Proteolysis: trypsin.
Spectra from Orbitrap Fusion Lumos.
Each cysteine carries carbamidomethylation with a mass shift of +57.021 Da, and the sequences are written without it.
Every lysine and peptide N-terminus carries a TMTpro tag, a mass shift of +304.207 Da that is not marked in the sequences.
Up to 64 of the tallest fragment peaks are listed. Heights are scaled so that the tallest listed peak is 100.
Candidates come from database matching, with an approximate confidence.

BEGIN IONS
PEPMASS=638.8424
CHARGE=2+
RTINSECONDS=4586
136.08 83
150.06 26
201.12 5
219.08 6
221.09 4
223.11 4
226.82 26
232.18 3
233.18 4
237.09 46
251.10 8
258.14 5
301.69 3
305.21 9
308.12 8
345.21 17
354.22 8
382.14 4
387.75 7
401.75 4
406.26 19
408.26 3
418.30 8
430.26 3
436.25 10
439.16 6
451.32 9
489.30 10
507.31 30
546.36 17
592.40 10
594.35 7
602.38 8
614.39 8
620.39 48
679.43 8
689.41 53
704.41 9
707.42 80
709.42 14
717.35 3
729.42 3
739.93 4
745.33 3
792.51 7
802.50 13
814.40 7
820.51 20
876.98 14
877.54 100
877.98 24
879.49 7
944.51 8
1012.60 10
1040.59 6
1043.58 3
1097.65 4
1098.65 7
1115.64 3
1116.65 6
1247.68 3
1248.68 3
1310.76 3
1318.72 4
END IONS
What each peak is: 150.06 is y1+ | 237.09 is y2+ | 406.26 is b1+ | 507.31 is b2+ | 620.39 is b3+ | 707.42 is b4+ | 820.51 is b5+ | 877.54 is b6+ | 1040.59 is b7+ | 219.08 is y2-H2O+ | 382.14 is y3-H2O+ | 439.16 is y4-H2O+ | 489.30 is b2-H2O+ | 602.38 is b3-H2O+ | 689.41 is b4-H2O+ | 802.50 is b5-H2O+ | 592.40 is a3+ | 679.43 is a4+ | 792.51 is a5+ | 1012.60 is a7+ | 201.12 is internal LS | 221.09 is internal GY | 223.11 is internal YS-CO | 251.10 is internal YS | 258.14 is internal SLG | 308.12 is internal GYS | 136.08 is immonium Y | 305.21 is tag ion
Likeliest peptide: TTLSLGYSM [firm]
PTMs: only the fixed ones
Calculated monoisotopic mass: 1275.6705 Da
Intensity explained: 70%
Precursor neutral mass: 1275.670 Da
Order taken from the database: none
Likely co-fragmented peptide: LQYYVNTDQLVVR (3+, m/z 639.03): 546.36 is b2+ | 614.39 is y5+ | 709.42 is b3+ | 729.42 is y6+ | 944.51 is y8+ | 1043.58 is y9+